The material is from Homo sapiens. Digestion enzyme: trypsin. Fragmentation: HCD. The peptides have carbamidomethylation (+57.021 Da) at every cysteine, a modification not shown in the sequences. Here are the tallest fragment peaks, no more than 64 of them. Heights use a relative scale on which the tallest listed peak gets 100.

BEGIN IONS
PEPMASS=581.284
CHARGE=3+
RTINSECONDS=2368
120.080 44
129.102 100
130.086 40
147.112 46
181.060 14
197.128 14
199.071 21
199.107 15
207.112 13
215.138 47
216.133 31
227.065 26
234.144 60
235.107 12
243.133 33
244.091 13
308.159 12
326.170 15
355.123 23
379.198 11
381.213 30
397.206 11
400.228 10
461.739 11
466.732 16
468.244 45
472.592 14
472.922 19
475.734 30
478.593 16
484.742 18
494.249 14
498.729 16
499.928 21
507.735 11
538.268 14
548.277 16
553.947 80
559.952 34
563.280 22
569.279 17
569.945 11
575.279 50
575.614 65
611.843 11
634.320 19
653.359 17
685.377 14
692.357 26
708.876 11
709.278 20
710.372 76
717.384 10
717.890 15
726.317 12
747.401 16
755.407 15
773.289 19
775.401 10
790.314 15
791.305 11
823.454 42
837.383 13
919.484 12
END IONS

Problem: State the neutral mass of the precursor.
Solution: Computed: 1740.830 Da. Method: (m/z − 1.00728) × 3.

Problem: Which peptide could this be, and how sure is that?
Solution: EDQM(ox)RDKLELSFSK [99%]

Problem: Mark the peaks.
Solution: 120.080 (imm(F)), 129.102 (y1-H2O), 130.086 (y1-NH3), 147.112 (y1), 207.112 (int. SF-CO), 215.138 (int. LE-CO), 216.133 (y2-H2O), 227.065 (b2-H2O), 234.144 (y2), 235.107 (int. SF), 243.133 (int. LE), 244.091 (int. DQ), 355.123 (b3-H2O), 381.213 (y3), 400.228 (int. RDK), 468.244 (y4), 499.928 (y12³⁺), 507.735 (b8-H2O²⁺), 538.268 (y13³⁺), 559.952 (p-CH4SO³⁺), 575.279 (p-H2O³⁺), 575.614 (p-NH3³⁺), 611.843 (y10²⁺), 692.357 (y6-H2O), 710.372 (y6), 773.289 (b6-H2O), 791.305 (b6), 823.454 (y7)